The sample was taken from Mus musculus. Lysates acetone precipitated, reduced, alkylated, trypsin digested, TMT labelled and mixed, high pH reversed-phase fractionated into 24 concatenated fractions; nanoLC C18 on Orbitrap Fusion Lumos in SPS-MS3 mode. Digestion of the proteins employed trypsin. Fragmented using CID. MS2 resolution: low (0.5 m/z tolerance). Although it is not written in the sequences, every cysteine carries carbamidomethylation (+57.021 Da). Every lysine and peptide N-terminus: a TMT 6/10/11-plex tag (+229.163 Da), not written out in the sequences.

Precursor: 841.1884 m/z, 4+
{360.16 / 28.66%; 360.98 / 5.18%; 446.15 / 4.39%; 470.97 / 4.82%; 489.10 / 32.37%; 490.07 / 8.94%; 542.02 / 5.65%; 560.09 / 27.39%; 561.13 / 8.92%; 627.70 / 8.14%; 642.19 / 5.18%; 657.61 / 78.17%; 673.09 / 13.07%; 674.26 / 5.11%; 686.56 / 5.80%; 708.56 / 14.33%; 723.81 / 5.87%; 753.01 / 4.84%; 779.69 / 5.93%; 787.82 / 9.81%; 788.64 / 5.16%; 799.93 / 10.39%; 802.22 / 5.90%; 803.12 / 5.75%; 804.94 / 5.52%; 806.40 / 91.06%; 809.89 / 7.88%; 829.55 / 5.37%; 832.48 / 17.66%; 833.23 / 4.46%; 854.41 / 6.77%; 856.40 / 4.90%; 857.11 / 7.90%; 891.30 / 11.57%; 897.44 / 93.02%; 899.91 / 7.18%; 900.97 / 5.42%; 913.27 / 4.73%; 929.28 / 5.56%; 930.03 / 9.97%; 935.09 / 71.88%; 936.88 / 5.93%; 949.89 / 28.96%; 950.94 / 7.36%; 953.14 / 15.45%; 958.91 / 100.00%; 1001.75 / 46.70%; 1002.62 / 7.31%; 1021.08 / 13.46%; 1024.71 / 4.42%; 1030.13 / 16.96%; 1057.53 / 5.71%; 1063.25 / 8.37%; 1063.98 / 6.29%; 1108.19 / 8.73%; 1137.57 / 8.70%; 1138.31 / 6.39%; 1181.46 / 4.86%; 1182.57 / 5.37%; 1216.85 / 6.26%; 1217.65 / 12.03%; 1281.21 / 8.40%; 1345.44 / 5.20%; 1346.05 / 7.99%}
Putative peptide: SEPVSVQKPTVTSVCSESAQELAEGQR 99%
Theoretical neutral mass: 3360.7237 Da
Cleavages seen: 14 of 26
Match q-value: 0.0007
Neutral mass: 3360.724 Da
Residues the ladder does not order: S1-E2, P3-V4, S5-K8, P9-V11, C15-S16, S18-Q20, G25-R27
Identified fragments: 360.16 -> y3, 360.98 -> y3 isotope, 446.15 -> b2, 489.10 -> y4, 490.07 -> y4 isotope, 560.09 -> y5, 561.13 -> y5 isotope, 642.19 -> b4, 657.61 -> b8++, 673.09 -> y6, 674.26 -> y6 isotope, 802.22 -> y7, 806.40 -> b11++, 856.40 -> b12++, 899.91 -> b13++, 913.27 -> y8-NH3, 949.89 -> b14++, 1137.57 -> b17++, 1217.65 -> y11